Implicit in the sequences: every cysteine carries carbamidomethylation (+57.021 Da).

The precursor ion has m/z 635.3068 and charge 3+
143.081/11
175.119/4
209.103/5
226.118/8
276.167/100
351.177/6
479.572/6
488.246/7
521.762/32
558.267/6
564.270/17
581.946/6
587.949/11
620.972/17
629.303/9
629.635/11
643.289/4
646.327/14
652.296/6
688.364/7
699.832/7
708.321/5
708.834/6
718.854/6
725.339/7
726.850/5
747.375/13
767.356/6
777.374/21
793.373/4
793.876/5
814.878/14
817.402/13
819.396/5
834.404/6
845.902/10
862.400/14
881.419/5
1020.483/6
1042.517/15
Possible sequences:
1. [Carbamyl]-VAHTCLHPQESLPDTR	confident, 99%
Molecular formula: C79H126N26O27S | Explained intensity: 78% | Cleavages seen: 12 of 15 | Protein: Cyclin-T1 (CCNT1, O60563) | Neutral mass: 1902.899 Da | Order not shown by the fragments: C5-L6, P8-Q9, P13-D14
Ion assignments:
  175.119 y1
  276.167 y2
  488.246 y4
  688.364 y6
  817.402 y7
  1042.517 y9
  521.762 y9^2+
  726.850 y12^2+
  777.374 y13^2+
  845.902 y14^2+
  564.270 y14^3+
  881.419 y15^2+
  587.949 y15^3+
  143.081 b1
  351.177 b3
  725.339 b6
  862.400 b7
  652.296 b11^2+
  708.834 b12^2+
  814.878 b14^2+
  643.289 b11-H2O^2+
  699.832 b12-H2O^2+
  834.404 a7
  629.303 parent-H2O^3+
  629.635 parent-NH3^3+
  209.103 AH internal
  226.118 PQ internal

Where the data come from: Biological source: Homo sapiens. Recorded for this sample: strain: U2OS; treatment: hydroxyurea; time: 24 h; extract: His10-SUMO-2 conjugate purification (denaturing). The proteins underwent trypsin digestion. MS2 fragmentation method: HCD.